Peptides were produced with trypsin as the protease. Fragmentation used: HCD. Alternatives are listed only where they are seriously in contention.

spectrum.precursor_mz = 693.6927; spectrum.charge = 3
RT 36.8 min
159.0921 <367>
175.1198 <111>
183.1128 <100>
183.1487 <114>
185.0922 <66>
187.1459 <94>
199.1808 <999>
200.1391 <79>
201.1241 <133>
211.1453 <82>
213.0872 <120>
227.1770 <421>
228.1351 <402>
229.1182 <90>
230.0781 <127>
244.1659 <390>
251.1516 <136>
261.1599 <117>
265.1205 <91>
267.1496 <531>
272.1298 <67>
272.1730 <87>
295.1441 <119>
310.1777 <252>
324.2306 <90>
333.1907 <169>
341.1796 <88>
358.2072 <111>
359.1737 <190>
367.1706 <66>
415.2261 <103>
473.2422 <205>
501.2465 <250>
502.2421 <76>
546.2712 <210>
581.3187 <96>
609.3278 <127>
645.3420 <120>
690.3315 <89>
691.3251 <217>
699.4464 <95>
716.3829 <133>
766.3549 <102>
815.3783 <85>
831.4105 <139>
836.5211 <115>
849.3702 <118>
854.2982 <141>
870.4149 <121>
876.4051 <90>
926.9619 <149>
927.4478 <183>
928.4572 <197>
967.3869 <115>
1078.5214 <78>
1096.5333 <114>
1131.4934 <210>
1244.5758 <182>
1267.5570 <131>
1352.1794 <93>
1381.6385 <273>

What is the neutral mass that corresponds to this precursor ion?
The value is 2078.056 Da, the product of (m/z − 1.00728) and 3.

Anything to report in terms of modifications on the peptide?
No modification to report.

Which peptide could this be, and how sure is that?
LLLNMIHLNSDDNIYYK [0.99]

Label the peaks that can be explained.
199.1808 = a2, 227.1770 = b2, 310.1777 = y2, 359.1737 = int(LNM), 473.2422 = y3, 691.3251 = y11 2+, 815.3783 = y6, 870.4149 = y14 2+, 926.9619 = y15 2+, 1131.4934 = y9, 1244.5758 = y10, 1381.6385 = y11

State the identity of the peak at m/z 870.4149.
What appears at m/z 870.4149 is y14 2+, namely the last 14 residues (NMIHLNSDDNIYYK), charge 2+.